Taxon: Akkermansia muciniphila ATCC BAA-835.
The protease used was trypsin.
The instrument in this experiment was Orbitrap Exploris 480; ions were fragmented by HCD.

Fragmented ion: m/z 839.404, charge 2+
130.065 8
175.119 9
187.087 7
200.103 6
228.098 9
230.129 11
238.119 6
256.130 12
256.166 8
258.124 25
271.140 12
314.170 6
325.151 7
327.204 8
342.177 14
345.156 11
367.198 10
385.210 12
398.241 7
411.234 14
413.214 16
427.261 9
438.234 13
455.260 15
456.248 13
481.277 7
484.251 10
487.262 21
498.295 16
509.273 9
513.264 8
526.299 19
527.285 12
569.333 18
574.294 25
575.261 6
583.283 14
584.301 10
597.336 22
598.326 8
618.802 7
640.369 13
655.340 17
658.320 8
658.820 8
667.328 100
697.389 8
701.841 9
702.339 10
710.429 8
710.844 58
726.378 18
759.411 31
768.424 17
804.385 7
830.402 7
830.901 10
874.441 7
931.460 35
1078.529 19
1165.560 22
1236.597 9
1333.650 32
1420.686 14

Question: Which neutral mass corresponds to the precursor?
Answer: Using (m/z − 1.00728) × 2, the mass is 1676.793 Da.

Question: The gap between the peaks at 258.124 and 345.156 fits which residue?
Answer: With a residue mass of 87.032, serine (S) matches the gap of 87.032.

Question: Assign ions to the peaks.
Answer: 175.12 (y1 +R), 487.26 (y4 +PSQ), 574.29 (y5 +S), 759.41 (y7 +GK), 874.44 (y8 +D), 931.46 (y9 +G), 1078.53 (y10 +F), 1165.56 (y11 +S), 583.28 (y11(2+)), 1236.60 (y12 +A), 618.80 (y12(2+)), 1333.65 (y13 +P), 667.33 (y13(2+)), 1420.69 (y14 +S), 710.84 (y14(2+)), 258.12 (b2 +AW), 345.16 (b3 +S), 658.32 (y13-H2O(2+)), 658.82 (y13-NH3(2+)), 701.84 (y14-H2O(2+)), 230.13 (a2), 830.40 (p-H2O(2+)), 238.12 (SPA-H2O internal), 256.13 (SPA internal), 702.34 (y14-H2O(2+)+i), 830.90 (p-H2O(2+)+i)

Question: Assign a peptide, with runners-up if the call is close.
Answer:
  AWSPASFGDGKSPSQR (confident)